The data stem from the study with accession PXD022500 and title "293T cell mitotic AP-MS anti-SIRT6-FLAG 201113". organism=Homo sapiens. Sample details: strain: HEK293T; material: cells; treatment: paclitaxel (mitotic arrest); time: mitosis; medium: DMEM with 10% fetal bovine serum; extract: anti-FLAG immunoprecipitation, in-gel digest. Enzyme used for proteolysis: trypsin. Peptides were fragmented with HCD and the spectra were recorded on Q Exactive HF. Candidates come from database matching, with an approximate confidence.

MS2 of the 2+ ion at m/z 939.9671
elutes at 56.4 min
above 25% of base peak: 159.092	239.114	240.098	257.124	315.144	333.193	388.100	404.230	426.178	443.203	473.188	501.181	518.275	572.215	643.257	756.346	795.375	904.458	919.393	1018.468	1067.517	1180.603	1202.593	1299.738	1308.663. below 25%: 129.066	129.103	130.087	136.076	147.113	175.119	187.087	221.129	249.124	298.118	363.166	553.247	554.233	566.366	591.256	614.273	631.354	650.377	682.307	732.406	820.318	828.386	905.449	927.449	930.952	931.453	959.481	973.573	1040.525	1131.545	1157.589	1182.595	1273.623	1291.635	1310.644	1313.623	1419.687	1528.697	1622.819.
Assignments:
147.11: y1 +K
333.19: y2 +W
404.23: y3 +A
518.28: y4 +N
631.35: y5 +L
732.41: y6 +T
904.46: y7 +D(+57.02)
1067.52: y8 +Y
1180.60: y9 +L
1308.66: y10 +Q
257.12: b2 +QQ
443.20: b3 +W
129.10: y1-H2O
130.09: y1-NH3
1291.64: y10-NH3
1419.69: y11-NH3
239.11: b2-H2O
240.10: b2-NH3
426.18: b3-NH3
553.25: b4-H2O
554.23: b4-NH3
795.38: b6-NH3
930.95: parent-H2O^2+
931.45: parent-NH3^2+
315.14: int(QW)
136.08: imm Y
159.09: imm W
Suggested sequence: QQWQQLYD(+57.02)TLNAWK
Estimated probability: 90%
Monoisotopic mass: 1877.9060 Da | Matched intensity: 46% | Protein match: Eukaryotic translation initiation factor 3 subunit M (EIF3M, Q7L2H7) | Precursor neutral mass: 1877.920 Da | Order taken from the database: none